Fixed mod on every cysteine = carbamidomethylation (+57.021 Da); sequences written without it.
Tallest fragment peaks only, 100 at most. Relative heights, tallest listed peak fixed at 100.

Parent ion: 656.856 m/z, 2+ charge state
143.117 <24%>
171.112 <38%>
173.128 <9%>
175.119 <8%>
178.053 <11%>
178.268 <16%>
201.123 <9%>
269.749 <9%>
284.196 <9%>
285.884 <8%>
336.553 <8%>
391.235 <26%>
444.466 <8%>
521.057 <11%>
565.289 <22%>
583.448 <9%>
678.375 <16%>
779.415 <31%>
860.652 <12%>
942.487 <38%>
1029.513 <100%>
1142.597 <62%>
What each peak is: y1+ 175.12, y9+ 942.49, y10+ 1029.51, y11+ 1142.60, b2+ 171.11, b3+ 284.20, a2+ 143.12, int LS-CO 173.13, int LS 201.12
Putative peptide: GLLSPPMGQSGLR
Reliability: 90%
Modified residues: none; Chemical formula: C56H97N17O17S; Calculated mass: 1311.6969 Da; Protein match: B-cell CLL/lymphoma 9-like protein (Bcl9l, Q67FY2); Residues: 744-756; Protein's organism: Mus musculus; Neutral mass: 1311.697 Da

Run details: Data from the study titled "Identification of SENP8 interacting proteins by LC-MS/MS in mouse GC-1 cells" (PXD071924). This sample is of Mus musculus origin. Sample conditions: strain: GC-1 spermatogonial cell line; material: cell lysate; genotype: Flag-SENP8 overexpression; extract: anti-Flag immunoprecipitation, in-gel digest. The digest was prepared with trypsin. Instrument used: Orbitrap Fusion Lumos. Fragment m/z values are singly charged equivalents where a charge could be assigned, and as recorded otherwise.